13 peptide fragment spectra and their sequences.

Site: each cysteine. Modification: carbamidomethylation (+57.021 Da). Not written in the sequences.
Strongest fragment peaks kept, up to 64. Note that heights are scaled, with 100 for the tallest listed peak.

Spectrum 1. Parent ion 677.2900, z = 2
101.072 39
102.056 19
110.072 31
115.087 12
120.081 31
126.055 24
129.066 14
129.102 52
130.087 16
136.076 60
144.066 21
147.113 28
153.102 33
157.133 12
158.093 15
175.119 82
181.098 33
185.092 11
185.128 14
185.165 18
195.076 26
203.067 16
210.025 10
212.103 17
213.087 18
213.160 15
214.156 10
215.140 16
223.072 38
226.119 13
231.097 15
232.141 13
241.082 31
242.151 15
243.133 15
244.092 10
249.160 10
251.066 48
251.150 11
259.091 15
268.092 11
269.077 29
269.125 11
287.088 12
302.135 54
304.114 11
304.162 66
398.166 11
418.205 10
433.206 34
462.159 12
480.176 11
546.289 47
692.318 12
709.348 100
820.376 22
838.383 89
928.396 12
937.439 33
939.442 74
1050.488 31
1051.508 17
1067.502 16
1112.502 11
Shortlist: {"(+42.01)-EDQTEYLEER": 0.90}
What each peak is:
101.072 39 immonium Q
102.056 19 immonium E
110.072 31 ?
115.087 12 ?
120.081 31 ?
126.055 24 ?
129.066 14 ?
129.102 52 ?
130.087 16 ?
136.076 60 immonium Y
144.066 21 a1+
147.113 28 ?
153.102 33 ?
157.133 12 ?
158.093 15 y1-NH3+
175.119 82 y1+
181.098 33 ?
185.092 11 ?
185.128 14 ?
185.165 18 ?
195.076 26 ?
203.067 16 ?
210.025 10 ?
212.103 17 ?
213.087 18 internal-TE-H2O
213.160 15 ?
214.156 10 ?
215.140 16 internal-LE-CO
223.072 38 ?
226.119 13 ?
231.097 15 internal-TE
232.141 13 ?
241.082 31 ?
242.151 15 ?
243.133 15 internal-LE
244.092 10 internal-DQ
249.160 10 ?
251.066 48 ?
251.150 11 ?
259.091 15 a2+
268.092 11 ?
269.077 29 b2-H2O+
269.125 11 ?
287.088 12 b2+
302.135 54 ?
304.114 11 ?
304.162 66 y2+
398.166 11 ?
418.205 10 ?
433.206 34 y3+
462.159 12 ?
480.176 11 ?
546.289 47 y4+
692.318 12 y5-NH3+
709.348 100 y5+
820.376 22 y6-H2O+
838.383 89 ?
928.396 12 ?
937.439 33 ?
939.442 74 y7+
1050.488 31 ?
1051.508 17 ?
1067.502 16 y8+
1112.502 11 ?

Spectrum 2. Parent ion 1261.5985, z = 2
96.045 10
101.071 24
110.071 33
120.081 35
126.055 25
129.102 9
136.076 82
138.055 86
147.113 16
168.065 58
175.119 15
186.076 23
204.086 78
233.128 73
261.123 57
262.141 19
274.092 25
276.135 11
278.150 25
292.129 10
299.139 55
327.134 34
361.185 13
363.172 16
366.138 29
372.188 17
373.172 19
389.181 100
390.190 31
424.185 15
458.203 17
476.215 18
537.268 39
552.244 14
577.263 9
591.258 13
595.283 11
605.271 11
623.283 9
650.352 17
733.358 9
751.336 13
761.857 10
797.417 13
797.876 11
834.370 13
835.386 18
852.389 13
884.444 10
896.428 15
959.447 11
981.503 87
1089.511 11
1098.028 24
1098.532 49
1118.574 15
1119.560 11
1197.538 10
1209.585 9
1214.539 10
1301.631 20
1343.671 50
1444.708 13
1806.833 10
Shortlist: {"YYPYQSFQTPQHPSFLFQDK isolated at M+1": 0.90}
What each peak is:
96.045 10 ?
101.071 24 immonium Q
110.071 33 immonium H
120.081 35 immonium F
126.055 25 ?
129.102 9 y1-H2O+
136.076 82 immonium Y
138.055 86 ?
147.113 16 y1+
168.065 58 ?
175.119 15 ?
186.076 23 ?
204.086 78 ?
233.128 73 ?
261.123 57 ?
262.141 19 y2+
274.092 25 ?
276.135 11 ?
278.150 25 ?
292.129 10 ?
299.139 55 a2+
327.134 34 b2+
361.185 13 ?
363.172 16 ?
366.138 29 ?
372.188 17 y3-H2O+
373.172 19 y3-NH3+
389.181 100 internal-PYQ
390.190 31 ?
424.185 15 b3+
458.203 17 ?
476.215 18 internal-PYQS
537.268 39 y4+
552.244 14 internal-YPYQ
577.263 9 ?
591.258 13 ?
595.283 11 ?
605.271 11 ?
623.283 9 internal-PYQSF
650.352 17 y5+
733.358 9 ?
751.336 13 internal-PYQSFQ
761.857 10 ?
797.417 13 y6+
797.876 11 ?
834.370 13 ?
835.386 18 ?
852.389 13 ?
884.444 10 y7+
896.428 15 ?
959.447 11 y16-NH3++
981.503 87 y8+
1089.511 11 y18-NH3++
1098.028 24 y18++
1098.532 49 y18++ isotope
1118.574 15 y9+
1119.560 11 ?
1197.538 10 ?
1209.585 9 ?
1214.539 10 ?
1301.631 20 ?
1343.671 50 y11+
1444.708 13 y12+
1806.833 10 ?

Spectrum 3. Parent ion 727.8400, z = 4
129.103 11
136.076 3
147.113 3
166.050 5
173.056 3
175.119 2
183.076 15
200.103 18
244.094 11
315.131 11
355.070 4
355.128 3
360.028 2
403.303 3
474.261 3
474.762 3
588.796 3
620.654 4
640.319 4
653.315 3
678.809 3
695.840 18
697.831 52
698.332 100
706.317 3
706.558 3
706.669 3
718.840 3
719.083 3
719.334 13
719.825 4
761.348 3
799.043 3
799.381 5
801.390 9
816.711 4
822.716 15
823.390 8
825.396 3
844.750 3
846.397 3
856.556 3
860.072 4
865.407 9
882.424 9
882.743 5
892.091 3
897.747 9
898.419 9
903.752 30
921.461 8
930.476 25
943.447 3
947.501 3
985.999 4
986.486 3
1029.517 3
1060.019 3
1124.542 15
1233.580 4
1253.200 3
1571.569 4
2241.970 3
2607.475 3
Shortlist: {"AQDGAAM(+15.99)EMQPLKSEEGGDGDEKDKKK": 0.98}
What each peak is:
129.103 11 y1-H2O+
136.076 3 ?
147.113 3 y1+
166.050 5 ?
173.056 3 ?
175.119 2 ?
183.076 15 b2-NH3+
200.103 18 b2+
244.094 11 internal-DGA
315.131 11 b3+
355.070 4 ?
355.128 3 b4-NH3+
360.028 2 ?
403.303 3 y3+
474.261 3 y8++
474.762 3 ?
588.796 3 y11++
620.654 4 y17+++
640.319 4 ?
653.315 3 y12++
678.809 3 ?
695.840 18 ?
697.831 52 ?
698.332 100 ?
706.317 3 ?
706.558 3 ?
706.669 3 ?
718.840 3 ?
719.083 3 ?
719.334 13 ?
719.825 4 ?
761.348 3 y14++
799.043 3 y21+++
799.381 5 y21+++ isotope
801.390 9 ?
816.711 4 ?
822.716 15 y22+++
823.390 8 ?
825.396 3 y15++
844.750 3 ?
846.397 3 y23+++
856.556 3 ?
860.072 4 ?
865.407 9 y24+++
882.424 9 ?
882.743 5 ?
892.091 3 ?
897.747 9 ?
898.419 9 ?
903.752 30 y25+++
921.461 8 y17-H2O++
930.476 25 y17++
943.447 3 ?
947.501 3 y8+
985.999 4 y18-NH3++
986.486 3 ?
1029.517 3 ?
1060.019 3 y19++
1124.542 15 y20++
1233.580 4 y22++
1253.200 3 ?
1571.569 4 ?
2241.970 3 ?
2607.475 3 ?

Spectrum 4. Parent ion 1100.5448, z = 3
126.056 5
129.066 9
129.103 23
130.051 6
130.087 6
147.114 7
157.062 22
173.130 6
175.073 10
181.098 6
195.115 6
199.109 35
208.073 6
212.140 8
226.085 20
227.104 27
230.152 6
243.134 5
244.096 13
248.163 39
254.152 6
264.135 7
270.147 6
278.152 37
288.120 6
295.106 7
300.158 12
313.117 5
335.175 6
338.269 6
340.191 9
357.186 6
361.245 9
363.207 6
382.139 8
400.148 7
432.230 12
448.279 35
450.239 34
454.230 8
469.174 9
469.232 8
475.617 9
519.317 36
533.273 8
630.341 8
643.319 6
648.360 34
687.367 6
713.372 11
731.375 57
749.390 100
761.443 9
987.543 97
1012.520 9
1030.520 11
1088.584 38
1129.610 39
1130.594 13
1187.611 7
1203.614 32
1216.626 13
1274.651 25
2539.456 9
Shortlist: {"TPTPGPPTPPSVSSSSSSSSSLADTPEIEASLTK": 0.99}
What each peak is:
126.056 5 ?
129.066 9 ?
129.103 23 y1-H2O+
130.051 6 ?
130.087 6 y1-NH3+
147.114 7 y1+
157.062 22 internal-SS-H2O
173.130 6 ?
175.073 10 internal-SS
181.098 6 b2-H2O+
195.115 6 internal-PP
199.109 35 b2+
208.073 6 ?
212.140 8 ?
226.085 20 ?
227.104 27 internal-PE
230.152 6 y2-H2O+
243.134 5 internal-EI
244.096 13 ?
248.163 39 y2+
254.152 6 ?
264.135 7 ?
270.147 6 ?
278.152 37 ?
288.120 6 internal-ADT
295.106 7 ?
300.158 12 b3+
313.117 5 ?
335.175 6 ?
338.269 6 ?
340.191 9 internal-PEI
357.186 6 ?
361.245 9 y3+
363.207 6 ?
382.139 8 ?
400.148 7 ?
432.230 12 ?
448.279 35 y4+
450.239 34 internal-PTPGP
454.230 8 b5+
469.174 9 ?
469.232 8 internal-PEIE
475.617 9 ?
519.317 36 y5+
533.273 8 b6-H2O+
630.341 8 y6-H2O+
643.319 6 ?
648.360 34 y6+
687.367 6 ?
713.372 11 ?
731.375 57 b8-H2O+
749.390 100 b8+
761.443 9 y7+
987.543 97 y9+
1012.520 9 b11-H2O+
1030.520 11 b11+
1088.584 38 y10+
1129.610 39 b12+
1130.594 13 ?
1187.611 7 ?
1203.614 32 y11+
1216.626 13 b13+
1274.651 25 y12+
2539.456 9 ?

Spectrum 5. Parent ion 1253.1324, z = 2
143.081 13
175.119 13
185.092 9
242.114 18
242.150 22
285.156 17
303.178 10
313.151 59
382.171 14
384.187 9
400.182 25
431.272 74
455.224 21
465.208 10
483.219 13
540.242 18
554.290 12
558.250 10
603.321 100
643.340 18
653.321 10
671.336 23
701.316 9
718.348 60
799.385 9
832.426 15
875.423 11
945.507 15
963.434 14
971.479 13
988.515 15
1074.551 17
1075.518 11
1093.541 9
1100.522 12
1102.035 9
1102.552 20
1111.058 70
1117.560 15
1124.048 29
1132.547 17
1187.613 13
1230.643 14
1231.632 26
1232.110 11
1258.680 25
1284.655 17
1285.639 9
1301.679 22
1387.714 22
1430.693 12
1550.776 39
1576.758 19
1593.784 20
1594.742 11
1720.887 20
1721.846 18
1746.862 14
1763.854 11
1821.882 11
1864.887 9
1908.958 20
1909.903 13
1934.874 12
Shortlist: {"AAVPSGASTGIYEALELR(+0.98)DGDKQR": 0.99}
What each peak is:
143.081 13 b2+
175.119 13 y1+
185.092 9 internal-PS
242.114 18 internal-PSG
242.150 22 b3+
285.156 17 ?
303.178 10 y2+
313.151 59 internal-PSGA
382.171 14 ?
384.187 9 ?
400.182 25 internal-PSGAS
431.272 74 y3+
455.224 21 ?
465.208 10 ?
483.219 13 ?
540.242 18 ?
554.290 12 b7+
558.250 10 ?
603.321 100 y5+
643.340 18 ?
653.321 10 ?
671.336 23 ?
701.316 9 y6-NH3+
718.348 60 y6+
799.385 9 b10+
832.426 15 ?
875.423 11 ?
945.507 15 ?
963.434 14 ?
971.479 13 ?
988.515 15 y8+
1074.551 17 ?
1075.518 11 y20-NH3++
1093.541 9 b22-NH3++
1100.522 12 y9-NH3+
1102.035 9 ?
1102.552 20 ?
1111.058 70 ?
1117.560 15 y9+
1124.048 29 y21-NH3++
1132.547 17 ?
1187.613 13 ?
1230.643 14 y10+
1231.632 26 ?
1232.110 11 ?
1258.680 25 ?
1284.655 17 y11-NH3+
1285.639 9 ?
1301.679 22 y11+
1387.714 22 ?
1430.693 12 ?
1550.776 39 ?
1576.758 19 y13-NH3+
1593.784 20 y13+
1594.742 11 ?
1720.887 20 ?
1721.846 18 ?
1746.862 14 y15-NH3+
1763.854 11 ?
1821.882 11 ?
1864.887 9 ?
1908.958 20 ?
1909.903 13 ?
1934.874 12 ?

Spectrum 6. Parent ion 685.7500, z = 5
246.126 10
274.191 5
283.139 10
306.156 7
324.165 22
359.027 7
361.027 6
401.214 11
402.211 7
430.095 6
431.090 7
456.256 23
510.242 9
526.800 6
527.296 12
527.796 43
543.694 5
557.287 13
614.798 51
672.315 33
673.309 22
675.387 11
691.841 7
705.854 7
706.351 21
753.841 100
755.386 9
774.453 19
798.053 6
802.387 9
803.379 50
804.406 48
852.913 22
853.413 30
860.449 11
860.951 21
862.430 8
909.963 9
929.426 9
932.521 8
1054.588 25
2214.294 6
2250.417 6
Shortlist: {"SVHWYQQKPGQAPVLVVYDDSDRPSGIPER isolated at M+1": 0.90}
What each peak is:
246.126 10 ?
274.191 5 ?
283.139 10 internal-PGQ
306.156 7 b3-H2O+
324.165 22 b3+
359.027 7 ?
361.027 6 ?
401.214 11 y3+
402.211 7 ?
430.095 6 ?
431.090 7 ?
456.256 23 y8++
510.242 9 b4+
526.800 6 ?
527.296 12 ?
527.796 43 ?
543.694 5 ?
557.287 13 y10++
614.798 51 y11++
672.315 33 y12++
673.309 22 b5+
675.387 11 ?
691.841 7 ?
705.854 7 b12++
706.351 21 b12++ isotope
753.841 100 y13++
755.386 9 ?
774.453 19 ?
798.053 6 ?
802.387 9 ?
803.379 50 y14++
804.406 48 ?
852.913 22 y15++
853.413 30 y15++ isotope
860.449 11 b15++
860.951 21 b15++ isotope
862.430 8 ?
909.963 9 ?
929.426 9 b7+
932.521 8 ?
1054.588 25 ?
2214.294 6 ?
2250.417 6 ?

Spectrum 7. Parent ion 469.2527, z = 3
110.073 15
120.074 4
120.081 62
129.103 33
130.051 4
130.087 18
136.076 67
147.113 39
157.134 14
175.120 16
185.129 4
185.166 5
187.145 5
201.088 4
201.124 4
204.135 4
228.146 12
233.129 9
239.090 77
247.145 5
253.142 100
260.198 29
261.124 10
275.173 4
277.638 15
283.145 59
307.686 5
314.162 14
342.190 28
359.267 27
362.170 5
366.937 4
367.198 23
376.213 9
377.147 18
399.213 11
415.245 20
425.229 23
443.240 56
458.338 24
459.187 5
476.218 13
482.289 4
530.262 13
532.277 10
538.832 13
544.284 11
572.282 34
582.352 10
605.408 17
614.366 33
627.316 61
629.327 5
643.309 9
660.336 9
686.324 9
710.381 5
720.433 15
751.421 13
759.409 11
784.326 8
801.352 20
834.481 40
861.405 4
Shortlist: {"(+43.01)-RTAAENDFVVLK": 0.99}
What each peak is:
110.073 15 ?
120.074 4 ?
120.081 62 immonium F
129.103 33 y1-H2O+
130.051 4 ?
130.087 18 y1-NH3+
136.076 67 ?
147.113 39 y1+
157.134 14 ?
175.120 16 ?
185.129 4 ?
185.166 5 ?
187.145 5 ?
201.088 4 ?
201.124 4 ?
204.135 4 ?
228.146 12 ?
233.129 9 ?
239.090 77 ?
247.145 5 ?
253.142 100 ?
260.198 29 y2+
261.124 10 ?
275.173 4 ?
277.638 15 b5-H2O++
283.145 59 ?
307.686 5 ?
314.162 14 ?
342.190 28 ?
359.267 27 y3+
362.170 5 ?
366.937 4 ?
367.198 23 ?
376.213 9 ?
377.147 18 internal-NDF
399.213 11 ?
415.245 20 a4+
425.229 23 b4-H2O+
443.240 56 b4+
458.338 24 y4+
459.187 5 ?
476.218 13 internal-NDFV
482.289 4 ?
530.262 13 ?
532.277 10 ?
538.832 13 ?
544.284 11 a5+
572.282 34 b5+
582.352 10 ?
605.408 17 y5+
614.366 33 ?
627.316 61 ?
629.327 5 ?
643.309 9 ?
660.336 9 ?
686.324 9 b6+
710.381 5 ?
720.433 15 y6+
751.421 13 ?
759.409 11 ?
784.326 8 b7-NH3+
801.352 20 b7+
834.481 40 y7+
861.405 4 ?

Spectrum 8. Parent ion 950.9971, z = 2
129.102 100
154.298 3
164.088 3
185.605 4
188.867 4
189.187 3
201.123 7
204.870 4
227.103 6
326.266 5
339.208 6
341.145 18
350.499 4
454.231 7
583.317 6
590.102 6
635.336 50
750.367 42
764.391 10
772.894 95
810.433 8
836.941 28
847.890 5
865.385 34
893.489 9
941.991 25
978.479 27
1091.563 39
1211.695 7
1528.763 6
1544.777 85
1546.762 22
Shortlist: {"DLKPENILLDDNM(+15.99)NIK": 0.90}
What each peak is:
129.102 100 y1-H2O+
154.298 3 ?
164.088 3 ?
185.605 4 ?
188.867 4 ?
189.187 3 ?
201.123 7 a2+
204.870 4 ?
227.103 6 internal-PE
326.266 5 ?
339.208 6 b3-H2O+
341.145 18 ?
350.499 4 ?
454.231 7 ?
583.317 6 b5+
590.102 6 ?
635.336 50 y5+
750.367 42 y6+
764.391 10 b13++
772.894 95 y13++
810.433 8 b7+
836.941 28 y14++
847.890 5 ?
865.385 34 y7+
893.489 9 y15++
941.991 25 parent-H2O++
978.479 27 y8+
1091.563 39 y9+
1211.695 7 ?
1528.763 6 ?
1544.777 85 y13+
1546.762 22 ?

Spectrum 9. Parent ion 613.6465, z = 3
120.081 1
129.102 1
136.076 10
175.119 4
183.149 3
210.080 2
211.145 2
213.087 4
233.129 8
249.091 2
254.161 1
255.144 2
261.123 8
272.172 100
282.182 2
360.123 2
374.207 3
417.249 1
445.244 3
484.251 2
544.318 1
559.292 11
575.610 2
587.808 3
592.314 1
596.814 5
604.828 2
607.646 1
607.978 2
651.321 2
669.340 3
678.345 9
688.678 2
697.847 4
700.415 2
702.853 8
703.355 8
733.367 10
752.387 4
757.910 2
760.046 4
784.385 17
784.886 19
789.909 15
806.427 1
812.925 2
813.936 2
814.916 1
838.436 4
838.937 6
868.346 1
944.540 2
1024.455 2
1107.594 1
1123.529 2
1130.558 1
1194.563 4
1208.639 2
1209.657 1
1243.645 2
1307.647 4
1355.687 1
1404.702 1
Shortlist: {"YPLAVRPFYTM(+15.99)PDPR": 0.99}
What each peak is:
120.081 1 immonium F
129.102 1 ?
136.076 10 immonium Y
175.119 4 y1+
183.149 3 internal-PL-CO
210.080 2 ?
211.145 2 internal-PL
213.087 4 internal-PD
233.129 8 a2+
249.091 2 internal-TM(+15.99)
254.161 1 y2-H2O+
255.144 2 y2-NH3+
261.123 8 b2+
272.172 100 y2+
282.182 2 internal-PLA
360.123 2 internal-M(+15.99)PD
374.207 3 b3+
417.249 1 a4+
445.244 3 b4+
484.251 2 y4+
544.318 1 b5+
559.292 11 y14+++
575.610 2 ?
587.808 3 ?
592.314 1 parent-CH4SO+++
596.814 5 ?
604.828 2 b10++
607.646 1 parent-H2O+++
607.978 2 parent-H2O+++ isotope
651.321 2 ?
669.340 3 b11-H2O++
678.345 9 b11++
688.678 2 ?
697.847 4 y11++
700.415 2 b6+
702.853 8 ?
703.355 8 ?
733.367 10 y12++
752.387 4 ?
757.910 2 y13-CH4SO++
760.046 4 ?
784.385 17 b13++
784.886 19 b13++ isotope
789.909 15 y13++
806.427 1 ?
812.925 2 ?
813.936 2 ?
814.916 1 ?
838.436 4 y14++
838.937 6 y14++ isotope
868.346 1 ?
944.540 2 b8+
1024.455 2 y8-H2O+
1107.594 1 b9+
1123.529 2 ?
1130.558 1 ?
1194.563 4 ?
1208.639 2 b10+
1209.657 1 ?
1243.645 2 ?
1307.647 4 ?
1355.687 1 b11+
1404.702 1 ?

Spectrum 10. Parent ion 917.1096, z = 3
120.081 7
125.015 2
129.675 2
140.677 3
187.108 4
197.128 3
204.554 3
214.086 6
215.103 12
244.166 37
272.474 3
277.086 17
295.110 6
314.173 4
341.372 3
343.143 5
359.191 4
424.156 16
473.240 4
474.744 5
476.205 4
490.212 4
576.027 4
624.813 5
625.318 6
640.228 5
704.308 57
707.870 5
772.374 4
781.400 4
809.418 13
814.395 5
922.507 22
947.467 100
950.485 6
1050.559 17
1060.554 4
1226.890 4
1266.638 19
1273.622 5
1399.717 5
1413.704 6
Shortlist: {"DVVASSHLLQSEFM(+15.99)EIPMNFVDPK": 0.90}
What each peak is:
120.081 7 immonium F
125.015 2 ?
129.675 2 ?
140.677 3 ?
187.108 4 a2+
197.128 3 ?
204.554 3 ?
214.086 6 ?
215.103 12 b2+
244.166 37 y2+
272.474 3 ?
277.086 17 internal-M(+15.99)E
295.110 6 internal-FM(+15.99)
314.173 4 b3+
341.372 3 ?
343.143 5 internal-PMN
359.191 4 y3+
424.156 16 internal-EFM(+15.99)
473.240 4 ?
474.744 5 ?
476.205 4 ?
490.212 4 internal-PMNF
576.027 4 ?
624.813 5 b12-H2O++
625.318 6 b12-H2O++ isotope
640.228 5 ?
704.308 57 internal-PMNFVD
707.870 5 ?
772.374 4 ?
781.400 4 ?
809.418 13 b8+
814.395 5 ?
922.507 22 b9+
947.467 100 y8+
950.485 6 ?
1050.559 17 b10+
1060.554 4 y9+
1226.890 4 ?
1266.638 19 b12+
1273.622 5 ?
1399.717 5 ?
1413.704 6 b13+

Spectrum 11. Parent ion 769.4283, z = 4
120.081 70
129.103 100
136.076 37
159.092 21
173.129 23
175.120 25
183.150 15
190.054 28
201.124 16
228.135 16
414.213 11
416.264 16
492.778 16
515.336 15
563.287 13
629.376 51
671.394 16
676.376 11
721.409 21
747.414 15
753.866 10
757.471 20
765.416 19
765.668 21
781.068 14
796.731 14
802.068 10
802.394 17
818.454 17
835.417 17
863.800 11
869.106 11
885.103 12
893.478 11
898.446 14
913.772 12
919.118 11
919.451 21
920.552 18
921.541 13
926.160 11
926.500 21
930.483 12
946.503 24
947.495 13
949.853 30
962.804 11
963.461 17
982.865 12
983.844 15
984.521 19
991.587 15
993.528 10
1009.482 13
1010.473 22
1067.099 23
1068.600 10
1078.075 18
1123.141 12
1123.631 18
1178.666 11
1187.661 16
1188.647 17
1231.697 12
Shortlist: {"KVAGMDVELTVEERNLLSVAYKNVIGAR": 0.90}
What each peak is:
120.081 70 ?
129.103 100 ?
136.076 37 immonium Y
159.092 21 ?
173.129 23 ?
175.120 25 y1+
183.150 15 ?
190.054 28 ?
201.124 16 ?
228.135 16 internal-VAG
414.213 11 ?
416.264 16 y4+
492.778 16 ?
515.336 15 y5+
563.287 13 ?
629.376 51 y6+
671.394 16 ?
676.376 11 ?
721.409 21 ?
747.414 15 ?
753.866 10 ?
757.471 20 y7+
765.416 19 ?
765.668 21 ?
781.068 14 ?
796.731 14 ?
802.068 10 ?
802.394 17 ?
818.454 17 ?
835.417 17 ?
863.800 11 ?
869.106 11 ?
885.103 12 ?
893.478 11 ?
898.446 14 ?
913.772 12 ?
919.118 11 ?
919.451 21 ?
920.552 18 ?
921.541 13 ?
926.160 11 y25+++
926.500 21 y25+++ isotope
930.483 12 ?
946.503 24 ?
947.495 13 ?
949.853 30 y26+++
962.804 11 ?
963.461 17 ?
982.865 12 y27+++
983.844 15 ?
984.521 19 b18-NH3++
991.587 15 ?
993.528 10 ?
1009.482 13 ?
1010.473 22 ?
1067.099 23 ?
1068.600 10 ?
1078.075 18 b20++
1123.141 12 y20++
1123.631 18 ?
1178.666 11 y21-H2O++
1187.661 16 y21++
1188.647 17 ?
1231.697 12 ?

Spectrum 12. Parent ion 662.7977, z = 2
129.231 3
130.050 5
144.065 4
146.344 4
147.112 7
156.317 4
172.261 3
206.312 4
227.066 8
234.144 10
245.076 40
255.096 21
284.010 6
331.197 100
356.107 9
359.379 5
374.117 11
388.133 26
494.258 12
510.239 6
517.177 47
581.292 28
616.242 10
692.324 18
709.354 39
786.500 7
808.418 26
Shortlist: {"(+42.01)-TEDEVQSYPSK": 0.99}
What each peak is:
129.231 3 ?
130.050 5 ?
144.065 4 b1+
146.344 4 ?
147.112 7 y1+
156.317 4 ?
172.261 3 ?
206.312 4 ?
227.066 8 internal-ED-H2O
234.144 10 y2+
245.076 40 internal-ED
255.096 21 b2-H2O+
284.010 6 ?
331.197 100 y3+
356.107 9 internal-EDE-H2O
359.379 5 ?
374.117 11 internal-EDE
388.133 26 b3+
494.258 12 y4+
510.239 6 ?
517.177 47 b4+
581.292 28 y5+
616.242 10 b5+
692.324 18 y6-NH3+
709.354 39 y6+
786.500 7 ?
808.418 26 y7+

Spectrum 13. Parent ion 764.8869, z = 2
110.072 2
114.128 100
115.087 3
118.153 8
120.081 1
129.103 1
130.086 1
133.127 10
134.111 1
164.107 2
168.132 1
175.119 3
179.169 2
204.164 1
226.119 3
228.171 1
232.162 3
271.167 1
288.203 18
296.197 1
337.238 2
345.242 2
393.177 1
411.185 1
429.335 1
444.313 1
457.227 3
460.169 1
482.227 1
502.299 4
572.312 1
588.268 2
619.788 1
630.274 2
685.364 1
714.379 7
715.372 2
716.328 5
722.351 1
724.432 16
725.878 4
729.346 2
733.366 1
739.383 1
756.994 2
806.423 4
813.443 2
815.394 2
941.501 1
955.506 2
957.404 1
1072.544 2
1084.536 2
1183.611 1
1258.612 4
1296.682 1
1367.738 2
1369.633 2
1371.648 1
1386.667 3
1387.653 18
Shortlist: {"(+42.01)-VEGEMKVPDVDIR": 0.90}
What each peak is:
110.072 2 ?
114.128 100 ?
115.087 3 ?
118.153 8 ?
120.081 1 ?
129.103 1 ?
130.086 1 ?
133.127 10 ?
134.111 1 ?
164.107 2 ?
168.132 1 ?
175.119 3 y1+
179.169 2 ?
204.164 1 ?
226.119 3 ?
228.171 1 ?
232.162 3 ?
271.167 1 ?
288.203 18 y2+
296.197 1 ?
337.238 2 ?
345.242 2 ?
393.177 1 ?
411.185 1 ?
429.335 1 ?
444.313 1 ?
457.227 3 ?
460.169 1 ?
482.227 1 ?
502.299 4 y4+
572.312 1 ?
588.268 2 ?
619.788 1 ?
630.274 2 ?
685.364 1 ?
714.379 7 y6+
715.372 2 ?
716.328 5 b6+
722.351 1 ?
724.432 16 ?
725.878 4 ?
729.346 2 ?
733.366 1 ?
739.383 1 ?
756.994 2 ?
806.423 4 ?
813.443 2 y7+
815.394 2 b7+
941.501 1 ?
955.506 2 ?
957.404 1 ?
1072.544 2 ?
1084.536 2 ?
1183.611 1 y10-H2O+
1258.612 4 ?
1296.682 1 ?
1367.738 2 ?
1369.633 2 ?
1371.648 1 ?
1386.667 3 ?
1387.653 18 ?

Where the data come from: Biological source: Homo sapiens. Proteins were digested with trypsin. Ion dissociation was performed by HCD.